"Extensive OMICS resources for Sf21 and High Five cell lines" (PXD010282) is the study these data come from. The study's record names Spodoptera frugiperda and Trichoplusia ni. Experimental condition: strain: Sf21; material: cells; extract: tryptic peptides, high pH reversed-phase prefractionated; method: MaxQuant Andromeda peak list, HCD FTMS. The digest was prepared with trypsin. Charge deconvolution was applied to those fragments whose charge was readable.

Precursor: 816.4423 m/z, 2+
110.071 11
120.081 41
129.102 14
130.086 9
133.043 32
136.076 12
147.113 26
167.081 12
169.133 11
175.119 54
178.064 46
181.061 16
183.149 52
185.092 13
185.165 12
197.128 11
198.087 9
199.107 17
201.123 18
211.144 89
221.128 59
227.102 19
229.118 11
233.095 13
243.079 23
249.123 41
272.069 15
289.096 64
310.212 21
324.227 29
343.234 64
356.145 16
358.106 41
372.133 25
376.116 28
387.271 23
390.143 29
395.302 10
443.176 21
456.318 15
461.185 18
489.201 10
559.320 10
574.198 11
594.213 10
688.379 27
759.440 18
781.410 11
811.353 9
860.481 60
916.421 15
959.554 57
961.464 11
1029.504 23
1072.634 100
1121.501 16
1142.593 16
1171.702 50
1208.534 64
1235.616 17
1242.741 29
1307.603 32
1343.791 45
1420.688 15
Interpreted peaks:
133.043  a1+
175.119  y1+
272.069  b2-NH3+
289.096  b2+
372.133  b3-H2O+
390.143  b3+
443.176  b4-H2O+
461.185  b4+
559.320  y5+
759.440  y7+
860.481  y8+
959.554  y9+
1072.634  y10+
1171.702  y11+
1242.741  y12+
1343.791  y13+
Proposed sequence: C[Carbamidomethyl]QTAVLVTSLAALER
Estimated confidence: 0.99
PTMs: carbamidomethylation on C1
Calculated mass: 1630.8712 Da
Mass error: -0.7 ppm
Matched intensity: 36%
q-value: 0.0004
Precursor neutral mass: 1630.870 Da
Order taken from the database: C1-Q2, S9-L10, A11-E14